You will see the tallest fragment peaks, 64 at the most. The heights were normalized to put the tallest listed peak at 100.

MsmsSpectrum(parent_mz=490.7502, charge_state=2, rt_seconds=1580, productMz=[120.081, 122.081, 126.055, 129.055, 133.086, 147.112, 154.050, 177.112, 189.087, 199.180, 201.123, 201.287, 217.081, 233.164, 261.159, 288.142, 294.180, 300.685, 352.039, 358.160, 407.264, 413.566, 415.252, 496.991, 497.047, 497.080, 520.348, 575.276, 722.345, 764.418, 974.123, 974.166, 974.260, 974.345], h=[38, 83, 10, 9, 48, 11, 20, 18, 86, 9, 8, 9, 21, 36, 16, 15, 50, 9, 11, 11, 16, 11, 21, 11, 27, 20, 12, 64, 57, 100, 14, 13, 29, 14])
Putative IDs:
#1 SEEDLLFK [0.99]
Molecular formula: C44H69N9O16
Monoisotopic mass: 979.4862 Da
Intensity explained: 37%
Backbone bonds with an ion: 5 of 7
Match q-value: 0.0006
Protein: SNF2 family chromodomain helicase-DNA-binding protein (SS50377_12970, V6M1F1)
Species: Spironucleus salmonicida
Peaks accounted for: 120.081 (immonium F), 147.112 (y(1)), 189.087 (a(2)), 217.081 (b(2)), 294.180 (y(2)), 358.160 (EDL internal), 407.264 (y(3)), 520.348 (y(4)), 764.418 (y(6))

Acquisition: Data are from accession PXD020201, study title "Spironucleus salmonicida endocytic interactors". The sample originates from Spironucleus salmonicida. The study looks at the endocytic system of Giardia lamblia and related metamonads, including clathrin heavy chain (CHC) and light chain across lineages. For Spironucleus salmonicida, HA-tagged CHC interactors were identified by native (non-cross-linked) co-immunoprecipitation, with co-IPs from non-transgenic wild-type parasites as controls. Native anti-HA co-immunoprecipitation from wild-type and HA-CHC transgenic S. salmonicida trophozoites without cross-linking; SDS-PAGE, Instant blue staining, in-gel trypsin digestion; label-free LC-MS/MS on Orbitrap Fusion Lumos; Scaffold spectral-count filtering. Sample details: extract: native anti-HA co-immunoprecipitation eluate. Proteins were proteolysed with trypsin. Which instrument? Orbitrap Fusion Lumos.